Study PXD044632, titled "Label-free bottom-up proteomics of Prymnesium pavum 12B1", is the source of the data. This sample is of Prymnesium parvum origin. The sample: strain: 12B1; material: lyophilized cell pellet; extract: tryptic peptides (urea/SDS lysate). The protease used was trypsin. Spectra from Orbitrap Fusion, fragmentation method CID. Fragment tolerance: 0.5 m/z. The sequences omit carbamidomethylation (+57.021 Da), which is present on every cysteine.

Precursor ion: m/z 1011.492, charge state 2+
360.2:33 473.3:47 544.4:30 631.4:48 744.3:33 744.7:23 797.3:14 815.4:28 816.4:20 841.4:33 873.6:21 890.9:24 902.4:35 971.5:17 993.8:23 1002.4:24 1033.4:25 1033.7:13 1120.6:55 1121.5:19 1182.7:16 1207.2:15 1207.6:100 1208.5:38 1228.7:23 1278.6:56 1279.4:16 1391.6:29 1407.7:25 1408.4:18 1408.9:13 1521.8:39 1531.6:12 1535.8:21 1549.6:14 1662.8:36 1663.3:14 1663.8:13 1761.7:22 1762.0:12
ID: EIMLQEASSCELSALVNK, probability 99%
PTMs: only the fixed ones | Molecular formula: C84H144N22O31S2 | Bond coverage: 12 of 17 | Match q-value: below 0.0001 | Observed mass: 2020.969 Da
Peak annotations:
360.2: y3
473.3: y4
544.4: y5
631.4: y6
744.3: b6
797.3: b7-H2O
815.4: b7
873.6: y8
890.9: y16++
902.4: b8
971.5: b9-H2O
1002.4: precursor-H2O++
1033.7: y9
1120.6: y10
1121.5: y10 isotope
1207.6: y11
1208.5: y11 isotope
1278.6: y12
1391.6: b12
1407.7: y13
1531.6: b14-H2O
1535.8: y14
1549.6: b14
1662.8: b15